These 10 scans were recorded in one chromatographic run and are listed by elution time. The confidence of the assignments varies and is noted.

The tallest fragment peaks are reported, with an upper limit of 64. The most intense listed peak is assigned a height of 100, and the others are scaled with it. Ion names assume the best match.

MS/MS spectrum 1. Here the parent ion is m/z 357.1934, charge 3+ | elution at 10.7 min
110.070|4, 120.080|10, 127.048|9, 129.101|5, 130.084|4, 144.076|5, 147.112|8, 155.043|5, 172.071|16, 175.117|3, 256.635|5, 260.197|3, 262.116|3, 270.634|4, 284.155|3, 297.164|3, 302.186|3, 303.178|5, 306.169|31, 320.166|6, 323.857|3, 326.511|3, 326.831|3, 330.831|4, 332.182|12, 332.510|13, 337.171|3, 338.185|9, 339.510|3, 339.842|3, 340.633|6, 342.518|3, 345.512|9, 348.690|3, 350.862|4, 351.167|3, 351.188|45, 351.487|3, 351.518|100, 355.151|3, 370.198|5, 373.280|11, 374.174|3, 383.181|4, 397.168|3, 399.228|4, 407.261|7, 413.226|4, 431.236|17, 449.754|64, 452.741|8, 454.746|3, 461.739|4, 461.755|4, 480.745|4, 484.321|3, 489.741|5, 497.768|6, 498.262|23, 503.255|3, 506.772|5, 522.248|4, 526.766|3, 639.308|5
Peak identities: 147.112 y1 | 260.197 y2 | 373.280 y3 | 302.186 y5(2+) | 399.228 y6(2+) | 449.754 y7(2+) | 506.772 y8(2+) | 338.185 y8(3+) | 172.071 b2 | 129.101 y1-H2O | 130.084 y1-NH3 | 497.768 y8-H2O(2+) | 498.262 y8-NH3(2+) | 155.043 b2-NH3 | 340.633 b6-NH3(2+) | 144.076 a2 | 351.188 p-H2O(3+) | 351.518 p-NH3(3+) | 110.070 immonium H
Ranked matches:
1. GNTH[Carbamidomethyl]TEILK: 0.65
2. GNTHTE[Carbamidomethyl]ILK: 0.10
Observed mass: 1068.558 Da

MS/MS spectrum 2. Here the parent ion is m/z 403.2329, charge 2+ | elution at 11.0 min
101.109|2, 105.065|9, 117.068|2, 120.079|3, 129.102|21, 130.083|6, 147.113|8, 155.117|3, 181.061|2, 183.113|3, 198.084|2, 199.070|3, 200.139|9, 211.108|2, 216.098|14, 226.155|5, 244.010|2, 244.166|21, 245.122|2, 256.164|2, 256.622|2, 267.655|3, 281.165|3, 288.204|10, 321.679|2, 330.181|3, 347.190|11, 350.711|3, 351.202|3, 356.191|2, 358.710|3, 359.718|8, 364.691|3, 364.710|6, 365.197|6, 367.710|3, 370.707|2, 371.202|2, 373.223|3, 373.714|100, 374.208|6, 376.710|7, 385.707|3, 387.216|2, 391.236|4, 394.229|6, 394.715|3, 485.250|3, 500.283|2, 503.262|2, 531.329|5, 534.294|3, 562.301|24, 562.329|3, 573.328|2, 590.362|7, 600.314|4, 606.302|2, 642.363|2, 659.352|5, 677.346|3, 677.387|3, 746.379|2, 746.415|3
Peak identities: 147.113 y1 | 244.166 y2 | 391.236 y3 | 562.301 b5 | 659.352 b6 | 330.181 b6(2+) | 129.102 y1-H2O | 226.155 y2-H2O | 373.223 y3-H2O | 374.208 y3-NH3 | 394.229 p-H2O(2+) | 394.715 p-NH3(2+) | 101.109 immonium K | 120.079 immonium F
Ranked matches:
1. K[Methyl]SQGFPK: 0.40
Observed mass: 804.451 Da

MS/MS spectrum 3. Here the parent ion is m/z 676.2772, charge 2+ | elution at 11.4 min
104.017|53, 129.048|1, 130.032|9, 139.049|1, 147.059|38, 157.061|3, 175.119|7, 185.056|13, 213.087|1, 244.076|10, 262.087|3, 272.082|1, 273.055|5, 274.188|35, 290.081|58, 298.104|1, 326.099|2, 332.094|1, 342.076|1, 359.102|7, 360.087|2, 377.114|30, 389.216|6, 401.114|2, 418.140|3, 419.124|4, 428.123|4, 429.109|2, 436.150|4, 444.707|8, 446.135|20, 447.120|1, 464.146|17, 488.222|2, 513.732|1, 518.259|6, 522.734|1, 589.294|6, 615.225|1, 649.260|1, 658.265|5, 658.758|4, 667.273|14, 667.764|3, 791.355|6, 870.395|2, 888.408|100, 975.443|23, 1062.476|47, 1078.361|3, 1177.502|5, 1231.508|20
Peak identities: nothing assigned
Ranked matches: no reliable match
Observed mass: 1350.540 Da

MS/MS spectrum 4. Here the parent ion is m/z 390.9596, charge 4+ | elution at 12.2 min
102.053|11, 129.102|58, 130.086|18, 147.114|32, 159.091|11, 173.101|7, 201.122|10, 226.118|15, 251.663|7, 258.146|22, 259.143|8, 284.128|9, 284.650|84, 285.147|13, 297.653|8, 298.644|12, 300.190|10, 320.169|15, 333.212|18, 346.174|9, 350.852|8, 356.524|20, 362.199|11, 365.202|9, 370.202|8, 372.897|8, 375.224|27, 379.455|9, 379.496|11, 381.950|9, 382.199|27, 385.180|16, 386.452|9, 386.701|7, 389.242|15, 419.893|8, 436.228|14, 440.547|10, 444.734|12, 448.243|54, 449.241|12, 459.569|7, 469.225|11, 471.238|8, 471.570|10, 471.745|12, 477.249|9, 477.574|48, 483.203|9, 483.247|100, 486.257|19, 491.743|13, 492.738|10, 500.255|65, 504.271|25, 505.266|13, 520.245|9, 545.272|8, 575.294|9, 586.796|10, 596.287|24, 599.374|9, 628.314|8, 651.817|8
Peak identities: 147.114 y1 | 389.242 y3 | 251.663 y4(2+) | 599.374 y5 | 300.190 y5(2+) | 440.547 y10(3+) | 483.247 y11(3+) | 545.272 b4 | 586.796 b9(2+) | 129.102 y1-H2O | 130.086 y1-NH3 | 258.146 y2-H2O | 500.255 y8-NH3(2+) | 651.817 y10-NH3(2+) | 386.452 p-H2O(4+) | 386.701 p-NH3(4+) | 102.053 immonium E
Ranked matches:
1. LKE[Methyl]C[Carbamidomethyl]C[Carbamidomethyl]EKPLLEK: 0.50
2. LK[Methyl]EC[Carbamidomethyl]C[Carbamidomethyl]EKPLLEK: 0.25
3. LKEC[Carbamidomethyl]C[Carbamidomethyl]E[Methyl]KPLLEK: 0.10
Taxon: Homo sapiens
Observed mass: 1559.809 Da

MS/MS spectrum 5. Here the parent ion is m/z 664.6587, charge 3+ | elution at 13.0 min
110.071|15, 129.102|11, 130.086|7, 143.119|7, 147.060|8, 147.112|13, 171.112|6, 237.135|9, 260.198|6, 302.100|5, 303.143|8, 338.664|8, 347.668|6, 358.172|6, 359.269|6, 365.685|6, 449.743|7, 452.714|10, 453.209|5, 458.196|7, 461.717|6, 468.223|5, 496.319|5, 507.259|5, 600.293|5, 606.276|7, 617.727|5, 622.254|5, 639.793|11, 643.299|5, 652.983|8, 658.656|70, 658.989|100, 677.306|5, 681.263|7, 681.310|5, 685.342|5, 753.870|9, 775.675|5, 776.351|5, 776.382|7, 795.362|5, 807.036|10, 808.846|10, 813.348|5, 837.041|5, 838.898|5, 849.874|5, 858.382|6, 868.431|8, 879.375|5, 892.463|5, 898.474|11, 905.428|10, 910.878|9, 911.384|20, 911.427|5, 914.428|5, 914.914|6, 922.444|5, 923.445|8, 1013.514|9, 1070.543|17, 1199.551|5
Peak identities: nothing assigned
Ranked matches: no confident match
Observed mass: 1990.954 Da

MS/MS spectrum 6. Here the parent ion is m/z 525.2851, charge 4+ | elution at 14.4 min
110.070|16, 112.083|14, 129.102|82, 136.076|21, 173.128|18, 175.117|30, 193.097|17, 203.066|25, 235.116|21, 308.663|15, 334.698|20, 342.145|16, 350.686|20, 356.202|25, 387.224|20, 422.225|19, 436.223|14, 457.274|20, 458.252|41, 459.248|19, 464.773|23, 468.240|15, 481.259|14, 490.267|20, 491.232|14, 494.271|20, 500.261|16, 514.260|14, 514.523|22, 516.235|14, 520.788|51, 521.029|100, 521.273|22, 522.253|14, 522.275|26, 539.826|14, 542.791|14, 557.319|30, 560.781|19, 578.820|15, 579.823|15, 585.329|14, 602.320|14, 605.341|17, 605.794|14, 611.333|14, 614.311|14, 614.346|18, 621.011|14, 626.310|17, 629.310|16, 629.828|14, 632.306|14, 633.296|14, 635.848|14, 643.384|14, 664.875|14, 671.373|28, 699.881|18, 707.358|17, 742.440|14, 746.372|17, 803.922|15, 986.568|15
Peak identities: 175.117 y1 | 458.252 y3 | 557.319 y4 | 742.440 y5 | 464.773 y7(2+) | 522.275 y8(2+) | 578.820 y9(2+) | 699.881 y11(2+) | 350.686 b6(2+) | 629.310 b11(2+) | 468.240 b4-H2O | 235.116 b4-NH3(2+) | 193.097 a2 | 520.788 p-H2O(4+) | 521.029 p-NH3(4+) | 110.070 immonium H | 136.076 immonium Y
Ranked matches:
1. GYKHTLNQIDSVK[Carbamidomethyl]VWPR: 0.40
2. GYKH[Carbamidomethyl]TLNQIDSVKVWPR: 0.10
3. GYK[Carbamidomethyl]HTLNQIDSVKVWPR: 0.05
Observed mass: 2097.111 Da

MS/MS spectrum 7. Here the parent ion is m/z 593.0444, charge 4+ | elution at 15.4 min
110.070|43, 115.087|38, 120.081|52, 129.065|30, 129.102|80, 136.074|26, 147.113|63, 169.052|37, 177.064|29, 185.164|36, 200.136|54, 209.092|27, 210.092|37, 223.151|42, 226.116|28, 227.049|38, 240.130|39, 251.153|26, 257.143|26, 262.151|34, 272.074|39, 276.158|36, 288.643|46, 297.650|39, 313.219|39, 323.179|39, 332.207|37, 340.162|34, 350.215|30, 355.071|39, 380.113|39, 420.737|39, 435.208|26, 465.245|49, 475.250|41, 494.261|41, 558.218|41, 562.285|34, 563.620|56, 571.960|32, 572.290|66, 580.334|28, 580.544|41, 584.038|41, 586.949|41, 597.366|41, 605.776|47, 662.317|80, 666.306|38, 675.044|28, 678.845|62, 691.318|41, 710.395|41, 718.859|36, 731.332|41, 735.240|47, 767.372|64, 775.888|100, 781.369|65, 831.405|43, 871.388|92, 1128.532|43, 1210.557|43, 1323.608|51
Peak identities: 147.113 y1 | 276.158 y2 | 666.306 y5 | 1210.557 y9 | 605.776 y9(2+) | 662.317 y10(2+) | 718.859 y11(2+) | 775.888 y12(2+) | 251.153 b2 | 350.215 b3 | 465.245 b4 | 297.650 b5(2+) | 129.102 y1-H2O | 767.372 y12-NH3(2+) | 831.405 y13-NH3(2+) | 332.207 b3-H2O | 288.643 b5-H2O(2+) | 223.151 a2 | 340.162 PQN internal | 110.070 immonium H | 120.081 immonium F
Ranked matches:
1. HLVDEPQNLIK[Methyl]QNC[Carbamidomethyl]DQFEK: 0.65
2. HLVDEPQNLIKQNC[Carbamidomethyl]D[Methyl]QFEK: 0.15
Taxon: Bos taurus
Observed mass: 2368.148 Da

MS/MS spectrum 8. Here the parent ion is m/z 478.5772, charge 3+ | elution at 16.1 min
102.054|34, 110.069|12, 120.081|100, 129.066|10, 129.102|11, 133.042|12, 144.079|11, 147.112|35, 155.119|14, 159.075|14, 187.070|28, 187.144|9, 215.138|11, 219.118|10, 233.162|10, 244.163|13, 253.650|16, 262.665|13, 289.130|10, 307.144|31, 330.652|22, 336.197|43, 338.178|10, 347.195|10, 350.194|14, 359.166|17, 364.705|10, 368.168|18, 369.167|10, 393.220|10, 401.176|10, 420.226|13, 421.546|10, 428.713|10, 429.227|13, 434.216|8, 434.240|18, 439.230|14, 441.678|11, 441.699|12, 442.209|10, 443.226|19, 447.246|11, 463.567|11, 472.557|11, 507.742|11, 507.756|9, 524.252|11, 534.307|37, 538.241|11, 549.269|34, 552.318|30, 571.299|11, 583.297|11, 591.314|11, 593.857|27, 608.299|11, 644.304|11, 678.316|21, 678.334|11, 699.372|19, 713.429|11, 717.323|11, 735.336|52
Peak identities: nothing assigned
Ranked matches: no reliable match
Observed mass: 1432.710 Da

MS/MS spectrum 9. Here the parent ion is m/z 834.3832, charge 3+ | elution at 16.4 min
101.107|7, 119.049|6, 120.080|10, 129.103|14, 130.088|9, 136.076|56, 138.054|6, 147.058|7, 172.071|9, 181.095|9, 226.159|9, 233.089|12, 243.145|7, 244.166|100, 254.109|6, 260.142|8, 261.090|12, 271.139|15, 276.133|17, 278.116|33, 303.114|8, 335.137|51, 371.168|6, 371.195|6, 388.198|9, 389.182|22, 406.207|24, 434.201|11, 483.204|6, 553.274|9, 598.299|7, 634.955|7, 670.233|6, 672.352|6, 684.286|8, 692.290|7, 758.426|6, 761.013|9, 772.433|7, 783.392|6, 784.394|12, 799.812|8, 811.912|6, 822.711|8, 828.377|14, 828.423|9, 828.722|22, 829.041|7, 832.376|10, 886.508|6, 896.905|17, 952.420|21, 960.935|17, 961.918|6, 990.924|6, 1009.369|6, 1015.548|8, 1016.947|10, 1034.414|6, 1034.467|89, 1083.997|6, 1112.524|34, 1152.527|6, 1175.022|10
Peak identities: nothing assigned
Ranked matches: unidentified
Observed mass: 2500.128 Da

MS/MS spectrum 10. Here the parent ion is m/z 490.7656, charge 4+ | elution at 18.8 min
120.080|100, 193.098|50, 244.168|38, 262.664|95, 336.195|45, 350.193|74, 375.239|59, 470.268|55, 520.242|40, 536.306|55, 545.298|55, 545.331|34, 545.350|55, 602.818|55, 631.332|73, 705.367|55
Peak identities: 375.239 y3 | 545.331 y5 | 545.298 y9(2+) | 602.818 y10(2+) | 631.332 y11(2+) | 350.193 b6(2+) | 536.306 y9-H2O(2+) | 120.080 immonium F
Ranked matches:
1. SLHTLFGDE[Methyl]LC[Carbamidomethyl]KVASLR: 0.20
2. SLHTLFGDELC[Carbamidomethyl]K[Methyl]VASLR: 0.10
3. SLHTLFGD[Methyl]ELC[Carbamidomethyl]KVASLR: 0.05
Observed mass: 1959.033 Da

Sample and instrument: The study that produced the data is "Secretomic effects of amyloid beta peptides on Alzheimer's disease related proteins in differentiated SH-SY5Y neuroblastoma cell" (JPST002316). The sample was obtained from Homo sapiens. Sample conditions: strain: SH-SY5Y; material: culture medium (secretome); differentiation: retinoic acid and BDNF; dose: 100 µg/mL; medium: DMEM with 10% FBS; method: nanoLC ZenoTOF 7600 DDA. The protein sample was treated with trypsin for digestion. These are HCD spectra.